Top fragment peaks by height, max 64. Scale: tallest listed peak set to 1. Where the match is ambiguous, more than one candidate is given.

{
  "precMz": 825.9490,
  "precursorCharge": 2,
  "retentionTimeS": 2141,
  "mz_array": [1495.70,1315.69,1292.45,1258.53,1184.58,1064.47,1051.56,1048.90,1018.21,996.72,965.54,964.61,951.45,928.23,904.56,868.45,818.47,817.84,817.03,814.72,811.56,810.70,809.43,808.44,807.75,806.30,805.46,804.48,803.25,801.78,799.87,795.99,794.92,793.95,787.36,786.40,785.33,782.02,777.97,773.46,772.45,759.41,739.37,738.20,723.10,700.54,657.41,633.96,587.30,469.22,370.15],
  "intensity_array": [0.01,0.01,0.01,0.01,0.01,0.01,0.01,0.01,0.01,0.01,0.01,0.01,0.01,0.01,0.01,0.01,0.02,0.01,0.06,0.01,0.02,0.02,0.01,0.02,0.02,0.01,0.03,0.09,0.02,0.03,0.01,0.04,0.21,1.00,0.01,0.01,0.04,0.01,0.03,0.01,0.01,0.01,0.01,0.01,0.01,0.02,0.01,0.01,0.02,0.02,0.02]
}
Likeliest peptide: [+229.1629]-TNAALGFSQM[+15.9949]LPR
Probability: 85%
Next best: something else (15%)
Mods: a TMT 6/10/11-plex tag on the N-terminus and oxidation on M10 | Elemental formula: C69[13C]4H120N19[15N]O21S | Theoretical neutral mass: 1649.8762 Da | Mass error: +4.4 ppm | Explained intensity: 5% | Backbone bonds with an ion: 2 of 12 | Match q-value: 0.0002 | Precursor neutral mass: 1649.883 Da | Order taken from the database: T1-A4, G6-R13
Peak annotations: 587.30 -> b_4, 700.54 -> b_5 +L, 817.03 -> p-H2O(2+)

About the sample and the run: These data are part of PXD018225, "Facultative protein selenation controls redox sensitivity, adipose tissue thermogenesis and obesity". Sample: Mus musculus. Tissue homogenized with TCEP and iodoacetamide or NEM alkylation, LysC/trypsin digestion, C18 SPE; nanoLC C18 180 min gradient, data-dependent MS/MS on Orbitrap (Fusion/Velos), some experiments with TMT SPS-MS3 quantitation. Peptides were produced with trypsin as the protease. Acquisition details: instrument LTQ Orbitrap Velos, fragmentation CID. Fragments were measured at unit resolution, so match them within 0.5 m/z.